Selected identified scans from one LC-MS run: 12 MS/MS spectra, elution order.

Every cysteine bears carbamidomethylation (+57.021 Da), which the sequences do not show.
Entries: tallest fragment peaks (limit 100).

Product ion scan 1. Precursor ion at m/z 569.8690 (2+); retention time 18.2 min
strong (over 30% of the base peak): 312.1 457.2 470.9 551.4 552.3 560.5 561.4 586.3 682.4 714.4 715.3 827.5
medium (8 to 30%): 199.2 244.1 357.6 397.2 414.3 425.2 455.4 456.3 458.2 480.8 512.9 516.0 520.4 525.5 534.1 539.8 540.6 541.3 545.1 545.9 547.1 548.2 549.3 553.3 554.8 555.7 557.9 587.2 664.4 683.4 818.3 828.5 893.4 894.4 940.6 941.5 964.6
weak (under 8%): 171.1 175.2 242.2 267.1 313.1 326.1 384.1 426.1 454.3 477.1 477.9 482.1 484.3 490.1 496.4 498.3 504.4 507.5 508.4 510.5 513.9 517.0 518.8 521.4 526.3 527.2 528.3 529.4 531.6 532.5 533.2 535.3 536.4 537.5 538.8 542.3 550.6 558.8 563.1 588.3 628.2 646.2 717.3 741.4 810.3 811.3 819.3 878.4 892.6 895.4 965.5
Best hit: KLLVVDPKAR
Confidence: good
Explained intensity: 12% | Measured neutral mass: 1137.723 Da
Fragment ions:
| m/z | ion |
|---|---|
| 175.2 | y1 |
| 242.2 | b2 |
| 535.3 | b5-18 |
| 560.5 | precursor-18^2+ |
| 586.3 | y5 |
| 587.2 | y5 isotope |
| 893.4 | b8 |
| 964.6 | b9 |
| 965.5 | b9 isotope |

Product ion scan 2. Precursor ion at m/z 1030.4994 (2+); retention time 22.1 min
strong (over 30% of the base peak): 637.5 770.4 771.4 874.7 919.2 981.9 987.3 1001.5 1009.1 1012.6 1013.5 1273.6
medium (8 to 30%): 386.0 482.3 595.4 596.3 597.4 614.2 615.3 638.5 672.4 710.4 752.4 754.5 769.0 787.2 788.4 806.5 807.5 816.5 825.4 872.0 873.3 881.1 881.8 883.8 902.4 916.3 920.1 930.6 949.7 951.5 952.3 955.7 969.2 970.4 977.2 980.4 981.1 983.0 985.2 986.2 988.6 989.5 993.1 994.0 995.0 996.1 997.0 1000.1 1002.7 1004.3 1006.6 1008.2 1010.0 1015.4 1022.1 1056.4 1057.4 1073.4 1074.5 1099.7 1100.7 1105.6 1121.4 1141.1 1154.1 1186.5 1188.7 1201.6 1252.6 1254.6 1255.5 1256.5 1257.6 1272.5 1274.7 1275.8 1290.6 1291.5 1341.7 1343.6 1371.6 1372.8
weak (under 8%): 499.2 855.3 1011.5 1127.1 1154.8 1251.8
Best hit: VAEESGVDAETSDGTLPARR
Confidence: good
Explained intensity: 28% | Measured neutral mass: 2058.984 Da
Fragment ions:
| m/z | ion |
|---|---|
| 499.2 | y4 |
| 595.4 | y5-17 |
| 637.5 | y12^2+ |
| 672.4 | b7 |
| 770.4 | y7 |
| 771.4 | y7 isotope |
| 787.2 | b8 |
| 816.5 | y16^2+ |
| 881.1 | y17^2+ |
| 981.1 | y19^2+ |
| 987.3 | b10 |
| 1073.4 | y10 |
| 1074.5 | y10 isotope |
| 1272.5 | b13-18 |
| 1273.6 | y12 |
| 1274.7 | y12 isotope |
| 1290.6 | b13 |
| 1291.5 | b13 isotope |

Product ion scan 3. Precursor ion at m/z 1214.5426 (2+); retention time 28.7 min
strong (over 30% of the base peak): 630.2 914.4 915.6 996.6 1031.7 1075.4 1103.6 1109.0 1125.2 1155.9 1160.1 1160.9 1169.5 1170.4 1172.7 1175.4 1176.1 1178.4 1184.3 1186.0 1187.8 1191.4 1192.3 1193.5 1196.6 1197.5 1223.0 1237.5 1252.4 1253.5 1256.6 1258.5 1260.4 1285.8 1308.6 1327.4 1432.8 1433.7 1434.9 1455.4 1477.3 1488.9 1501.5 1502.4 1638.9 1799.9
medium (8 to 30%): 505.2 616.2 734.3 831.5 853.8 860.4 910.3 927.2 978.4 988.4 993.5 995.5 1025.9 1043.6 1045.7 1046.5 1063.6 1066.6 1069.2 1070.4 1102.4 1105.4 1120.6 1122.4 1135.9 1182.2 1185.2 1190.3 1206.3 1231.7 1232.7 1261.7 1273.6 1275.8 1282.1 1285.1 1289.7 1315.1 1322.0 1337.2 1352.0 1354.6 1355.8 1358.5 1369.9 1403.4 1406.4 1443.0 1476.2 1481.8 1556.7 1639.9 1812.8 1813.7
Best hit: TRENECHFYAGGQVYPGEASR
Confidence: good
Explained intensity: 18% | Measured neutral mass: 2427.071 Da
Fragment ions:
| m/z | ion |
|---|---|
| 616.2 | y6 |
| 630.2 | b5 |
| 860.4 | y8-18 |
| 910.3 | b7-17 |
| 927.2 | b7 |
| 988.4 | y9-18 |
| 1063.6 | y10 |
| 1120.6 | y11 |
| 1191.4 | y12 |
| 1237.5 | b9 |
| 1308.6 | b10 |
| 1354.6 | y13 |
| 1355.8 | y13 isotope |
| 1501.5 | y14 |
| 1502.4 | y14 isotope |
| 1638.9 | y15 |
| 1639.9 | y15 isotope |
| 1812.8 | b15 |
| 1813.7 | b15 isotope |

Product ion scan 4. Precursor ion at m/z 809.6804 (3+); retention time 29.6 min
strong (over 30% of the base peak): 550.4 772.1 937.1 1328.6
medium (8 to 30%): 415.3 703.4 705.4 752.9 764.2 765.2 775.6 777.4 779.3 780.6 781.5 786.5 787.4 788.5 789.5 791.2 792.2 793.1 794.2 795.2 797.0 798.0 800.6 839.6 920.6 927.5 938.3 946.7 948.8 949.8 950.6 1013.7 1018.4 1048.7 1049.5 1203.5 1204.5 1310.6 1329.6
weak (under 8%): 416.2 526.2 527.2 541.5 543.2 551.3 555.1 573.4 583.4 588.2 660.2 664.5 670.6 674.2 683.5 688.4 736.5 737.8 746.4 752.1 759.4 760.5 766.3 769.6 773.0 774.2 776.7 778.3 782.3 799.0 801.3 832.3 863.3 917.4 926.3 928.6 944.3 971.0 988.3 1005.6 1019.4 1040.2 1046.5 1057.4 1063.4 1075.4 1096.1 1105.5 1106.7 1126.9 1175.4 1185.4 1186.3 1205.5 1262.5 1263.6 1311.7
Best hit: (ac)-MEDHPVREEEDGEEDEGALAK
Confidence: firm
Explained intensity: 11% | Measured neutral mass: 2426.019 Da
Fragment ions:
| m/z | ion |
|---|---|
| 555.1 | b4 |
| 588.2 | y6 |
| 703.4 | y7 |
| 705.4 | b11^2+ |
| 832.3 | y8 |
| 920.6 | b15^2+ |
| 937.1 | y17^2+ |
| 1013.7 | b17^2+ |
| 1018.4 | y10 or b8-18 |
| 1105.5 | b19^2+ |
| 1262.5 | y12 |

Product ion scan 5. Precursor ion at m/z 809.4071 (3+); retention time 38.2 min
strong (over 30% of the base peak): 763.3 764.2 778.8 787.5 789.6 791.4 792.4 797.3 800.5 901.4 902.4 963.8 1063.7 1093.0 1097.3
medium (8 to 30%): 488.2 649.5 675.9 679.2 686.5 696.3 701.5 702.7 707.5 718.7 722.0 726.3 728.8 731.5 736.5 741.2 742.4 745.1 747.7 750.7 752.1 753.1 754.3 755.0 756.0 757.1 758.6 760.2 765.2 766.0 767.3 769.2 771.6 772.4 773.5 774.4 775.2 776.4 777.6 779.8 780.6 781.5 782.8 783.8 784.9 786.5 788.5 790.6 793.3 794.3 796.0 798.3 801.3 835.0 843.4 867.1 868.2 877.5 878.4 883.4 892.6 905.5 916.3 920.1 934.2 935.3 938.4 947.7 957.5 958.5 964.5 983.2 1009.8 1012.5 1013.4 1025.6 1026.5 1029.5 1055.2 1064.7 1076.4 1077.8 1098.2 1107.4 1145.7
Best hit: HYCVILDPMGPDGKNQLGQKR
Confidence: good
Explained intensity: 14% | Measured neutral mass: 2425.199 Da
Fragment ions:
| m/z | ion |
|---|---|
| 488.2 | y4 |
| 649.5 | y12^2+ |
| 763.3 | y14^2+ |
| 786.5 | b6 |
| 843.4 | y7 |
| 877.5 | y16^2+ |
| 901.4 | b7 |
| 934.2 | y17^2+ |
| 1063.7 | y19^2+ |

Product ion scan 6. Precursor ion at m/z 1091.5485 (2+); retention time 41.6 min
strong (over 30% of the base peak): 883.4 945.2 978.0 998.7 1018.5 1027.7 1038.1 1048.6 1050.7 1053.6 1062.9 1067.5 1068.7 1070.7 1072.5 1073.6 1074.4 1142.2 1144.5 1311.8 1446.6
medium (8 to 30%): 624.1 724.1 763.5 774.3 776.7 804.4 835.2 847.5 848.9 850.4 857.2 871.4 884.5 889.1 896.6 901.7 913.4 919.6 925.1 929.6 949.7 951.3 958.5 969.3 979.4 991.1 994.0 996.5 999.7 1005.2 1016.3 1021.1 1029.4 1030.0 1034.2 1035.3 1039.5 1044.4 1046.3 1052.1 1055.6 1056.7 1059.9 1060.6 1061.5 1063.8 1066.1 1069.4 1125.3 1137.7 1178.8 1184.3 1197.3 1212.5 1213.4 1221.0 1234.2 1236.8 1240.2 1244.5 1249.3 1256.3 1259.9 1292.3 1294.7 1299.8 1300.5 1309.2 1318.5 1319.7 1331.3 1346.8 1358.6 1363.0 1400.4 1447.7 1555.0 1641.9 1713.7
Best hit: SPVADSAGWVDVDKETLQHK
Confidence: good
Explained intensity: 12% | Measured neutral mass: 2181.082 Da
Fragment ions:
| m/z | ion |
|---|---|
| 857.2 | y15^2+ |
| 871.4 | b9 |
| 883.4 | y7 |
| 884.5 | y7 isotope |
| 998.7 | y8 |
| 999.7 | y8 isotope |
| 1067.5 | b11-18 |
| 1299.8 | b13 |
| 1311.8 | y11 |
| 1555.0 | y13 |

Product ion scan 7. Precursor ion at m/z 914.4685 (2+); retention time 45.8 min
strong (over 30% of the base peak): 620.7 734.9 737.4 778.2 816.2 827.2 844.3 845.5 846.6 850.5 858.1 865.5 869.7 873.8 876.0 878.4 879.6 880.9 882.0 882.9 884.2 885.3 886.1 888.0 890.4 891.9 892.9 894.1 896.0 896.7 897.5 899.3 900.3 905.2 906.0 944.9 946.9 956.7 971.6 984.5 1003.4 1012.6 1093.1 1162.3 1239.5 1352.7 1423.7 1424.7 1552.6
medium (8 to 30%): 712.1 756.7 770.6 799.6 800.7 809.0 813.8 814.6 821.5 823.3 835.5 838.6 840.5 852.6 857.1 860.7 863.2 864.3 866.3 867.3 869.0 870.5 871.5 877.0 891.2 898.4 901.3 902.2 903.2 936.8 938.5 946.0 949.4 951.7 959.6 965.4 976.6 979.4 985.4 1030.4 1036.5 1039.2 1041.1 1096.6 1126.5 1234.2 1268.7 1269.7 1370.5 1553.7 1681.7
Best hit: RAAGEVMEPANLLAEEK
Confidence: firm
Explained intensity: 15% | Measured neutral mass: 1826.922 Da
Fragment ions:
| m/z | ion |
|---|---|
| 844.3 | b8 |
| 870.5 | y8-17 |
| 905.2 | precursor-18^2+ |
| 984.5 | y9 |
| 985.4 | y9 isotope |
| 1012.6 | b10 |
| 1096.6 | y10-17 |
| 1126.5 | b11 |
| 1239.5 | b12 |
| 1352.7 | b13 |
| 1423.7 | b14 |
| 1552.6 | b15 |
| 1553.7 | b15 isotope |
| 1681.7 | b16 |

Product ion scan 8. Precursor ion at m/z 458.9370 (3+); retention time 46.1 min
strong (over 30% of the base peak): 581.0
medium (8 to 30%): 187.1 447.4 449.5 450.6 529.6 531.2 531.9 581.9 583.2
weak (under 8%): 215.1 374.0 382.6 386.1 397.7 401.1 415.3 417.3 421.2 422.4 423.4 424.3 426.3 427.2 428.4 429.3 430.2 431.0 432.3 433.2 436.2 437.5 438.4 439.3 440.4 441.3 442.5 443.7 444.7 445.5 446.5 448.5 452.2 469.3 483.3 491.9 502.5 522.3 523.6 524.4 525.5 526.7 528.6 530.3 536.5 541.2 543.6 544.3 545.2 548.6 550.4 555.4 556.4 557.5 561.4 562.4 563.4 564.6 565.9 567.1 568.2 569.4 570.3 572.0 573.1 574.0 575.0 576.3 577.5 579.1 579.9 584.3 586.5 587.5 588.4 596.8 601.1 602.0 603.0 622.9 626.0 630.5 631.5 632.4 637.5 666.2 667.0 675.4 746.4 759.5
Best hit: IVTGLSESSVKVR
Confidence: good
Explained intensity: 6% | Measured neutral mass: 1373.789 Da
Fragment ions:
| m/z | ion |
|---|---|
| 531.2 | y10^2+ |

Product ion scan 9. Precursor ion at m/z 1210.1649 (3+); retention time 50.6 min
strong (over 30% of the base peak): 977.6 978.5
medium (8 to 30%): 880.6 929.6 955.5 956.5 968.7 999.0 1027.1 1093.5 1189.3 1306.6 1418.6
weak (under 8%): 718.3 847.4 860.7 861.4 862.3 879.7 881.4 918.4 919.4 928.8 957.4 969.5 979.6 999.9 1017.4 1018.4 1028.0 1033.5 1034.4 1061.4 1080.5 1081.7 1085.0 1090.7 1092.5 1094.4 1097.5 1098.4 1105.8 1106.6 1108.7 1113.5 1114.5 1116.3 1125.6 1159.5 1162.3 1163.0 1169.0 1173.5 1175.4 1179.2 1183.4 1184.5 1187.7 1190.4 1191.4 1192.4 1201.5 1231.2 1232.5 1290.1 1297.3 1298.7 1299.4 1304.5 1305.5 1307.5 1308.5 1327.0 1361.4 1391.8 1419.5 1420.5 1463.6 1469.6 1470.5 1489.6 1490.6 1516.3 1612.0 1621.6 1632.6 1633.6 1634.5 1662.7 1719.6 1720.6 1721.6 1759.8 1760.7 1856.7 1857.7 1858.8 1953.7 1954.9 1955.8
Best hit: HYSPLCGSDGTMYYSPCYAGCPADAETDLGGQK
Confidence: firm
Explained intensity: 25% | Measured neutral mass: 3627.473 Da
Fragment ions:
| m/z | ion |
|---|---|
| 718.3 | y7 |
| 847.4 | y8 |
| 918.4 | y9 |
| 919.4 | y9 isotope |
| 955.5 | y18^2+ |
| 999.0 | y19^2+ |
| 1017.4 | b9 |
| 1033.5 | y10 |
| 1034.4 | y10 isotope |
| 1080.5 | y20^2+ |
| 1175.4 | b11 |
| 1184.5 | y12-17 |
| 1201.5 | y12 |
| 1306.6 | y24^2+ or b12 |
| 1418.6 | y14 |
| 1419.5 | y14 isotope |
| 1469.6 | b13 |
| 1470.5 | b13 isotope |
| 1489.6 | y15 |
| 1490.6 | y15 isotope |
| 1632.6 | b14 |
| 1633.6 | b14 isotope |
| 1719.6 | b15 |
| 1720.6 | b15 isotope |

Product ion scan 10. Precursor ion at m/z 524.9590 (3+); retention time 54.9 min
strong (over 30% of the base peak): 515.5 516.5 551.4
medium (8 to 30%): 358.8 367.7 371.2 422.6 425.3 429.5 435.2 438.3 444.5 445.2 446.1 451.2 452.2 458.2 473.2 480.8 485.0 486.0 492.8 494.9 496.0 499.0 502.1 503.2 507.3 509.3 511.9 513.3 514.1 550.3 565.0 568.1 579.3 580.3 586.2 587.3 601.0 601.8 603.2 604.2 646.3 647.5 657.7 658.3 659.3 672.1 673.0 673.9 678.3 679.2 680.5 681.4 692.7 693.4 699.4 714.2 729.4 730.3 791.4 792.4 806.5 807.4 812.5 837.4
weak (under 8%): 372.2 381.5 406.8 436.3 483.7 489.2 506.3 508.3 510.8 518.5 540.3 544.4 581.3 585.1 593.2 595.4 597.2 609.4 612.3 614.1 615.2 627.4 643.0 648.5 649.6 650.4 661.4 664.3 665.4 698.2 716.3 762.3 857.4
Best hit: STVDSLLQANVGLQK
Confidence: good
Explained intensity: 23% | Measured neutral mass: 1571.855 Da
Fragment ions:
| m/z | ion |
|---|---|
| 358.8 | b7^2+ |
| 429.5 | y8^2+ |
| 445.2 | y4 |
| 446.1 | y4 isotope |
| 486.0 | y9^2+ |
| 515.5 | b10^2+ |
| 544.4 | y5 |
| 565.0 | b11^2+ |
| 603.2 | b6 |
| 604.2 | b6 isotope |
| 658.3 | y6 |
| 659.3 | y6 isotope |
| 716.3 | b7 |
| 729.4 | y7 |
| 730.3 | y7 isotope |
| 857.4 | y8 |

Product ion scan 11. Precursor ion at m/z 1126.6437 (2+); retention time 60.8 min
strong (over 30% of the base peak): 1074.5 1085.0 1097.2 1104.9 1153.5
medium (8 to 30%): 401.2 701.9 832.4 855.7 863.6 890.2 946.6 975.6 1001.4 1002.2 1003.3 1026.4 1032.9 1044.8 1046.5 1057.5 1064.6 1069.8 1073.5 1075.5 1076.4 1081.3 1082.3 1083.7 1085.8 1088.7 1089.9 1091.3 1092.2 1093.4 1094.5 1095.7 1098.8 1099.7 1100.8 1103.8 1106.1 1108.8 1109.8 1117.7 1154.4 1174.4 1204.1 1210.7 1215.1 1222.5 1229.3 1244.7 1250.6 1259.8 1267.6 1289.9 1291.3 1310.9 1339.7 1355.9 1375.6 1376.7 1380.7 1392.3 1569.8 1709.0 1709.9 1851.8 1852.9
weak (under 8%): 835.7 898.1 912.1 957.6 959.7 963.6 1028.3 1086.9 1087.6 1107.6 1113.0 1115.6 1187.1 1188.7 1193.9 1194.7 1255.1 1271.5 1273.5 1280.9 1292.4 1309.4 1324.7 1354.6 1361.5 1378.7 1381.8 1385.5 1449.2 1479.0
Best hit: AGLTLAPPEGTLPAPPPRDLLR
Confidence: good
Explained intensity: 13% | Measured neutral mass: 2251.273 Da
Fragment ions:
| m/z | ion |
|---|---|
| 401.2 | y3 |
| 701.9 | y13^2+ |
| 832.4 | b9-18 |
| 863.6 | y16^2+ |
| 946.6 | y8-17 or y18-18^2+ |
| 963.6 | y8 |
| 1091.3 | y21^2+ |
| 1103.8 | b12-18 |
| 1117.7 | precursor-18^2+ |
| 1244.7 | y11 |
| 1271.5 | b14-18 |
| 1289.9 | b14 |
| 1709.0 | y16-17 or a18 |
| 1851.8 | b19 |
| 1852.9 | b19 isotope |

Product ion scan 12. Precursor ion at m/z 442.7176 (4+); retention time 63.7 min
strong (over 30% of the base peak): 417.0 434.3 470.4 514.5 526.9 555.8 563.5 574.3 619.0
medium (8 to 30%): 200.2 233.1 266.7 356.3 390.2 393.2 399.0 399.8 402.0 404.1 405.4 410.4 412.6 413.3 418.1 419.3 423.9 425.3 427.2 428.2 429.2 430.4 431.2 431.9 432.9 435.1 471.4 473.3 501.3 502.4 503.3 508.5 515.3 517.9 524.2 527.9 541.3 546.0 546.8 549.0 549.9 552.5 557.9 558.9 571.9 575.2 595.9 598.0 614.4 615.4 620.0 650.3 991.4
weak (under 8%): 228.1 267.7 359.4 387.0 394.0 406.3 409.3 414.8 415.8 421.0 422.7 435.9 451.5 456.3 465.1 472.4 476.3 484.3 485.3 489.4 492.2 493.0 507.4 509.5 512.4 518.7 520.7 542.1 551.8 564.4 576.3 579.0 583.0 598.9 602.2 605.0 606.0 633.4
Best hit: VGQDASSAGSARNHGPTR
Confidence: good
Explained intensity: 4% | Measured neutral mass: 1766.841 Da
Fragment ions:
| m/z | ion |
|---|---|
| 430.4 | y4 |
| 526.9 | y10^2+ |

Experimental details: The sample material stems from Mus musculus. Recorded for this sample: material: pulmonary artery smooth muscle cells; genotype: BMPR2 mutant, PERK conditional knockout; treatment: hypoxia. Digestion: trypsin. Instrument: Orbitrap Fusion ETD. The fragment scans are low resolution (about ±0.5 m/z).